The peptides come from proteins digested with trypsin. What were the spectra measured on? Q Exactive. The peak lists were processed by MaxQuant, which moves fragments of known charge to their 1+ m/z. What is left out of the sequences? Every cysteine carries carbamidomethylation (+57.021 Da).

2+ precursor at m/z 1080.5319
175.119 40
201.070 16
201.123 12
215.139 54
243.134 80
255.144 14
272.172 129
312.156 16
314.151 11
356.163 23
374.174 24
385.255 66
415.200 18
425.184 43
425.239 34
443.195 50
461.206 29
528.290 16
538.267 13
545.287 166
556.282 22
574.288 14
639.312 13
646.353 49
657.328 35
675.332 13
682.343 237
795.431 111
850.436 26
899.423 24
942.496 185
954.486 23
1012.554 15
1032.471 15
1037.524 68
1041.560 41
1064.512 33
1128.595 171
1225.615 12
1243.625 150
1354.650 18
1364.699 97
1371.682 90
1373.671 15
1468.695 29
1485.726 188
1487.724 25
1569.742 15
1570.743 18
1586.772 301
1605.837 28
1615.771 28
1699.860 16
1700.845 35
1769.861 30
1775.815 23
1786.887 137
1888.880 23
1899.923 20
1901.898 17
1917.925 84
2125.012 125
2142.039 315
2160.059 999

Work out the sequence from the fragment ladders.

The precursor ion (m/z 1080.5319, charge 2+) has a neutral mass of 2159.049 Da.

Starting from water plus a proton (19.018), the y series reads from the C-terminus:
y1 175.119: +156.101 = R
y2 272.172: +97.053 = P
y3 385.255: +113.083 = L/I
y4 545.287: +160.032 = C(+57.02)
y5 682.343: +137.056 = H
y6 795.431: +113.088 = L/I
y7 942.496: +147.065 = F
y8 1041.560: +99.064 = V
y9 1128.595: +87.035 = S
y10 1243.625: +115.030 = D
y11 1371.682: +128.057 = Q
y12 1485.726: +114.044 = N
y13 1586.772: +101.046 = T
y14 1699.860: +113.088 = L/I
y15 1786.887: +87.027 = S
y16 1917.925: +131.038 = M
MH+ - last y ion: 242.13 = maybe E + L/I, or K + N; order not shown

b series, N-terminal residue first, counted from a proton (1.007):
b2 243.134: +242.127 = maybe E + L/I, or K + N; order not shown
b3 374.174: +131.040 = M
b4 461.206: +87.032 = S
b5 574.288: +113.082 = L/I
b6 675.332: +101.044 = T
b? 1032.471: +357.139 = unidentified residues
b? 1615.771: +583.300 = unidentified residues
b? 1775.815: +160.044 = C(+57.02)
b? 1888.880: +113.065 = L/I
From the end of the b ladder to the whole peptide (MH+, less water): 253.17 = maybe P + R; order not shown

So far the sequence reads [242.127 Da]MSLTNQDSVFLHCLPR, with masses in place of the unread parts. Mass does not tell L from I, so L stands for either.

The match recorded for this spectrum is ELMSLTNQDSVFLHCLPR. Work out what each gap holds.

The gap of 242.127 is EL, calculated 242.127.
Calculated mass 2159.050 Da; observed 2159.049 Da.

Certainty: confident
Peak assignments:
| m/z | ion |
|---|---|
| 175.119 | y1 |
| 201.123 | internal SL |
| 215.139 | a2 |
| 243.134 | b2 |
| 255.144 | y2-NH3 |
| 272.172 | y2 |
| 356.163 | b3-H2O |
| 374.174 | b3 |
| 385.255 | y3 |
| 443.195 | b4-H2O |
| 461.206 | b4 |
| 545.287 | y4 |
| 556.282 | b5-H2O |
| 574.288 | b5 |
| 657.328 | b6-H2O |
| 675.332 | b6 |
| 682.343 | y5 |
| 795.431 | y6 |
| 850.436 | y14 2+ |
| 899.423 | b8-H2O |
| 942.496 | y7 |
| 1032.471 | b9 |
| 1041.560 | y8 |
| 1128.595 | y9 |
| 1225.615 | y10-H2O |
| 1243.625 | y10 |
| 1354.650 | y11-NH3 |
| 1371.682 | y11 |
| 1468.695 | y12-NH3 |
| 1485.726 | y12 |
| 1569.742 | y13-NH3 |
| 1570.743 | y13-NH3 M+1 |
| 1586.772 | y13 |
| 1615.771 | b14 |
| 1699.860 | y14 |
| 1769.861 | y15-NH3 |
| 1775.815 | b15 |
| 1786.887 | y15 |
| 1888.880 | b16 |
| 1899.923 | y16-H2O |
| 1917.925 | y16 |
| 2160.059 | p |